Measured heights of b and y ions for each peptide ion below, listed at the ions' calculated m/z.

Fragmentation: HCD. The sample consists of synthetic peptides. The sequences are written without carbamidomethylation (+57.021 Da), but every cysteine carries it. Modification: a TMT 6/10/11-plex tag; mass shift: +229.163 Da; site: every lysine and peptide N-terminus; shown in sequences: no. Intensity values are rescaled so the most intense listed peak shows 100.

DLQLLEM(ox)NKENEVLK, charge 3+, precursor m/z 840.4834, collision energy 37
345.197 100 b1
376.276 85 y1
458.281 47 b2
489.360 55 y2
586.340 91 b3
588.428 37 y3
659.411 19 y7 2+
699.424 69 b4
716.432 25 y8 2+
717.471 18 y4
780.447 6 b9 2+
789.950 7 y9 2+
812.508 44 b5
831.514 29 y5
844.968 4 b10 2+
854.471 4 y10 2+
901.990 2 b11 2+
911.013 4 y11 2+
941.551 34 b6
960.556 17 y6
966.511 7 b12 2+
967.555 5 y12 2+
1016.045 5 b13 2+
1031.585 3 y13 2+
1072.587 4 b14 2+
1088.127 3 y14 2+
1317.814 2 y7
1431.857 2 y8

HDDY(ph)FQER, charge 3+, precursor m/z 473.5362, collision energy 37
175.119 50 y1
184.118 42 b1 2+
241.632 32 b2 2+
299.145 100 b3 2+
304.162 37 y2
367.229 49 b1
411.663 9 y5 2+
420.660 39 b4 2+
432.220 66 y3
482.256 25 b2
579.289 66 y4
597.283 82 b3
822.318 19 y5
840.313 19 b4
937.345 7 y6
987.381 4 b5
1052.372 4 y7

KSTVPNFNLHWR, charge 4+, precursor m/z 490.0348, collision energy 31
175.119 10 y1
249.632 14 y3 2+
294.218 2 b1 2+
306.174 7 y4 2+
337.734 1 b2 2+
361.198 22 y2
363.196 4 y5 2+
388.258 23 b3 2+
436.730 5 y6 2+
437.792 89 b4 2+
498.257 41 y3
532.980 2 b10 3+
542.278 5 y8 2+
543.340 100 b6 2+
595.007 2 b11 3+
611.341 24 y4
616.874 30 b7 2+
673.895 33 b8 2+
725.384 22 y5
730.437 6 b9 2+
872.453 7 y6
874.576 6 b4
986.495 3 y7
1083.548 3 y8

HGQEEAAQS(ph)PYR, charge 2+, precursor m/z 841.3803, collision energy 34
175.119 35 y1
367.229 55 b1
435.235 100 y3
552.309 11 b3
681.352 17 b4
810.394 36 b5
881.431 24 b6
952.469 33 b7
1080.527 24 b8

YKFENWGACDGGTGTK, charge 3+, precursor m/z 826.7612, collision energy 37
375.749 12 b2 2+
376.276 69 y1
393.234 18 b1
449.284 10 b3 2+
477.323 20 y2
513.805 46 b4 2+
534.345 58 y3
570.826 74 b5 2+
635.393 29 y4
663.866 25 b6 2+
692.377 78 b7 2+
727.895 24 b8 2+
749.435 100 y6
807.911 5 b9 2+
864.462 35 y7
864.896 2 y14 2+
865.424 35 b10 2+
893.935 5 b11 2+
897.560 8 b3
922.446 8 b12 2+
1024.493 30 y8
1026.602 15 b4
1043.525 5 y15 2+
1095.530 15 y9
1140.645 30 b5
1152.552 36 y10
1326.725 4 b6
1338.631 7 y11
1383.746 7 b7
1452.674 4 y12
1454.783 4 b8

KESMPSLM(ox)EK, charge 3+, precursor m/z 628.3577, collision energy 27
358.739 22 b2 2+
376.276 22 y1
402.255 22 b3 2+
467.775 100 b4 2+
475.265 56 y6 2+
505.318 22 y2
516.302 11 b5 2+
559.818 22 b6 2+
616.360 56 b7 2+
652.354 22 y3
689.877 11 b8 2+
934.543 11 b4
949.523 22 y6

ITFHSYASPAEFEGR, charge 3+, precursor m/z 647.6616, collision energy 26
175.119 2 y1
232.140 13 y2
343.254 1 b1
361.183 3 y3
364.718 55 b4 2+
403.196 35 y7 2+
408.234 100 b5 2+
444.302 4 b2
446.712 10 y8 2+
489.766 44 b6 2+
508.251 9 y4
525.284 88 b7 2+
568.801 63 b8 2+
591.370 35 b3
607.278 2 y11 2+
617.327 2 b9 2+
637.294 9 y5
652.845 5 b10 2+
675.807 4 y12 2+
708.331 10 y6
717.367 8 b11 2+
728.429 16 b4
790.901 2 b12 2+
805.384 73 y7
815.461 4 b5
855.422 4 b13 2+
892.416 42 y8
963.453 32 y9
1049.562 3 b7
1126.516 14 y10
1136.594 4 b8
1213.548 11 y11

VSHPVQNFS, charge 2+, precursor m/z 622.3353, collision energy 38
253.118 6 y2
325.695 12 b4 2+
329.239 13 b1
375.229 31 b5 2+
416.271 30 b2
439.258 30 b6 2+
495.220 1 y4
496.280 18 b7 2+
553.330 100 b3
569.814 3 b8 2+
650.382 4 b4
691.341 1 y6
749.451 11 b5
877.509 2 b6

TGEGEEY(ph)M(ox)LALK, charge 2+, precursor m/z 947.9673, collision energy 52
331.218 77 b1
376.276 100 y1
388.239 46 b2
489.360 40 y2
517.282 80 b3
560.397 27 y3
574.303 46 b4
673.481 9 y4
703.346 78 b5
832.389 69 b6
1075.418 11 b7